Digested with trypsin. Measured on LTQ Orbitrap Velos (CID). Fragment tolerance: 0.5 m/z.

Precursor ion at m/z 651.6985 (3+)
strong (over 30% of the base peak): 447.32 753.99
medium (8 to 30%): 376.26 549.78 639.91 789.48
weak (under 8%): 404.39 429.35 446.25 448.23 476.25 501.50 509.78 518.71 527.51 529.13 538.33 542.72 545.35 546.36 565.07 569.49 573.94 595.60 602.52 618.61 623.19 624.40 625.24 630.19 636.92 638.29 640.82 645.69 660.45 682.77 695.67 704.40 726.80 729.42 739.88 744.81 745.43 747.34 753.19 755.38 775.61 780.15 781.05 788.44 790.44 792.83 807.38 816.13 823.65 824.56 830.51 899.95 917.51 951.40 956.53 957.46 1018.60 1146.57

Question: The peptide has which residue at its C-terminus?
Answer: Lysine (K)

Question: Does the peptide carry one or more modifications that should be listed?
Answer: Yes; a TMT 6/10/11-plex tag on the N-terminus, oxidation on M11 and a TMT 6/10/11-plex tag on K15.

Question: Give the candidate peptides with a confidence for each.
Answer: [+229.1629]-DTVTTGLTGAM[+15.9949]NVAK[+229.1629] [99%]

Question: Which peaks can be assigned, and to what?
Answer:
mz,ion
376.26,y_1
429.35,y_2-H2O
447.32,y_2
448.23,y_2 13C
518.71,y_8^2
545.35,b_3
546.36,y_3
573.94,b_10^2
660.45,y_4
704.40,b_12^2
753.99,b_13^2
789.48,y_5-H2O or b_14^2
807.38,y_5
917.51,b_7
1018.60,b_8

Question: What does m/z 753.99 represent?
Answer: For m/z 753.99, the assignment is b_13^2: the first 13 residues (DTVTTGLTGAMNV), charge 2+.